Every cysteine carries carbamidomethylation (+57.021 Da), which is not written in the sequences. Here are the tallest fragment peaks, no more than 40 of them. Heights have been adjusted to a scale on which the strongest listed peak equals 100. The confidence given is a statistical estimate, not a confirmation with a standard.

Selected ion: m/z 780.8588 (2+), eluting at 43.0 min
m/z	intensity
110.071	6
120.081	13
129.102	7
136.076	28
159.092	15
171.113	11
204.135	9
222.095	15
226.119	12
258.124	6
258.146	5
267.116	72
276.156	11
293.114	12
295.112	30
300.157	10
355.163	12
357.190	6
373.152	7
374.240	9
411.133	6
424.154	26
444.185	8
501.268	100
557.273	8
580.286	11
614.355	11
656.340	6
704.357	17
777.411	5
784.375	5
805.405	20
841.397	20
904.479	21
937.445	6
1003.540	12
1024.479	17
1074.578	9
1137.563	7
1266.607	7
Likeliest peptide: MYELSCYLPQEK (99%)
Calculated mass: 1559.7000 Da; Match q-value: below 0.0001; Organism: Mus musculus
Annotated peaks:
ion	m/z
y2	276.156
y4	501.268
y5	614.355
y6	777.411
y7	937.445
y8	1024.479
y9	1137.563
y10	1266.607
b2	295.112
b3	424.154
y1-H2O	129.102
y2-H2O	258.146
a2	267.116
internal-PQ	226.119
internal-YE	293.114
internal-PQE	355.163
internal-SCY	411.133
imm(Y)	136.076

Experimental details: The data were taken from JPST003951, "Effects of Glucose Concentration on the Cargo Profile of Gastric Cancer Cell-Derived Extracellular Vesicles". Origin (species): Mus musculus. Sample conditions: strain: GAN-KP gastric cancer cells; material: extracellular vesicles from conditioned medium. The proteins underwent trypsin digestion. Analysis was carried out on Q Exactive.